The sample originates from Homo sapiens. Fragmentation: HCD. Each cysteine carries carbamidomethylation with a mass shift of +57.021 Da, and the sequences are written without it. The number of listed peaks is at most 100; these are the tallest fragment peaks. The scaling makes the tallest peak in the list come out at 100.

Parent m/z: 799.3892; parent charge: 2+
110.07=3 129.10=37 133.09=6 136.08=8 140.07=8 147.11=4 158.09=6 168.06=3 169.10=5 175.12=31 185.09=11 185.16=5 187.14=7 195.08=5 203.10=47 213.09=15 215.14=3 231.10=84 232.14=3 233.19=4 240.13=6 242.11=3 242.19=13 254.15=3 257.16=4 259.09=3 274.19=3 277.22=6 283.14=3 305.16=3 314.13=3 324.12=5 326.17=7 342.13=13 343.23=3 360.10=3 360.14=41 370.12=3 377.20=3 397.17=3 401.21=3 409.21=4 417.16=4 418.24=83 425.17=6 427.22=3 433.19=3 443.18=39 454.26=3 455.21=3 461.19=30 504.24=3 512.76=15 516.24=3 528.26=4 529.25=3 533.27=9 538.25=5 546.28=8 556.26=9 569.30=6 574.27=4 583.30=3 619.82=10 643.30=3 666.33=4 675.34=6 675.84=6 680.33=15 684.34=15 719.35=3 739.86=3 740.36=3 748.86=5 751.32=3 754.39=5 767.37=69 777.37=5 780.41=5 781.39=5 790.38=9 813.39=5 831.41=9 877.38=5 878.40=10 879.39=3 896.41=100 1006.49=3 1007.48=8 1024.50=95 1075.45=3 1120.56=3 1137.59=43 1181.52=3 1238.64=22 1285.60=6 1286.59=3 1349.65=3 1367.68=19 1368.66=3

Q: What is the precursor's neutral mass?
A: 1596.764 Da = 2 × (m/z − 1.00728).

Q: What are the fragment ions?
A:
158.09 y1-NH3
175.12 y1
187.14 internal TL-CO
203.10 a2
213.09 b2-H2O
215.14 internal TL
231.10 b2
242.19 internal LK
257.16 y2-NH3
259.09 internal EE
274.19 y2
342.13 b3-H2O
343.23 internal TLK
360.14 b3
401.21 y4-NH3
418.24 y4
433.19 a4
443.18 b4-H2O
461.19 b4
504.24 y9-NH3++
512.76 y9++
516.24 y5-NH3
533.27 y5
546.28 a5
556.26 b5-H2O
569.30 y10++
574.27 b5
619.82 y11++
675.34 y12-H2O++
675.84 y12-H2O++ isotope
680.33 y6
684.34 y12++
739.86 y13-H2O++
740.36 y13-NH3++
748.86 y13++
767.37 y7
790.38 p-H2O++
813.39 b7-H2O
831.41 b7
878.40 y8-H2O
896.41 y8
1006.49 y9-H2O
1007.48 y9-NH3
1024.50 y9
1120.56 y10-NH3
1137.59 y10
1238.64 y11
1367.68 y12

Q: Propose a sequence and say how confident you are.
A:
- TEETLKESFDGSVR - 0.99

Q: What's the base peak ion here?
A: The peak at m/z 896.41 comes from y8, that is, the last 8 residues (ESFDGSVR), charge 1+.

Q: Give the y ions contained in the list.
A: y1, y2, y4, y5, y6, y7, y8, y9, y10, y11, y12 and y13.

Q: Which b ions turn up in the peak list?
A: b2, b3, b4, b5 and b7.

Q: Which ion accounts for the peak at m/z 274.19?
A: The signal at m/z 274.19 is annotated y2: the last 2 residues (VR), charge 1+.